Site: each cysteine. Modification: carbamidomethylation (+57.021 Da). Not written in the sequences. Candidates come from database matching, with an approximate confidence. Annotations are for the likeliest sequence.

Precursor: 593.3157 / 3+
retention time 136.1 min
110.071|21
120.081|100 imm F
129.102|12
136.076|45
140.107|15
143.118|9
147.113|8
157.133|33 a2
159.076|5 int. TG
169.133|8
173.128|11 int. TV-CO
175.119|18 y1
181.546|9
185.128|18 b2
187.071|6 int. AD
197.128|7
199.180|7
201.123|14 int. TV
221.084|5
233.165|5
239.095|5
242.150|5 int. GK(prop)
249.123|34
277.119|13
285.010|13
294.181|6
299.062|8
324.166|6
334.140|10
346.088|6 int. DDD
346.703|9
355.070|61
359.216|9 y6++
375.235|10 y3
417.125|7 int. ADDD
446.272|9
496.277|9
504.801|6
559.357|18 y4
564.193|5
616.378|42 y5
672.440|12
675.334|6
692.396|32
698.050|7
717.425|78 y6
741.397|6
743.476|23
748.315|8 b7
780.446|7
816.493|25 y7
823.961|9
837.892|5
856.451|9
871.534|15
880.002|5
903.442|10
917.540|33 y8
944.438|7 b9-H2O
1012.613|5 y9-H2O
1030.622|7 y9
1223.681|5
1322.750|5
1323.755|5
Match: ALADDDFLTVTGK(prop)TVR
Assignment confidence: strong
Calculated monoisotopic mass: 1776.9258 Da | Precursor error: -0.3 ppm | Intensity explained: 48% | Backbone bonds with an ion: 9 of 15 | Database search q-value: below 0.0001 | Organism: Homo sapiens | Order taken from the database: A1-L2, A3-F7, T14-V15

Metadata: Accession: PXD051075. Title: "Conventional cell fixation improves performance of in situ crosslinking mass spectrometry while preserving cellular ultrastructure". Species in the dataset: Escherichia coli and Homo sapiens. Sample conditions: strain: A549; material: cells; treatment: 4% formaldehyde fixation; dose: 1 mM labeling reagent; time: 30 min labeling; medium: Ham's F-12K with 10% FBS. The enzyme used for digestion was trypsin. Instrument: Orbitrap Eclipse; fragmentation: HCD.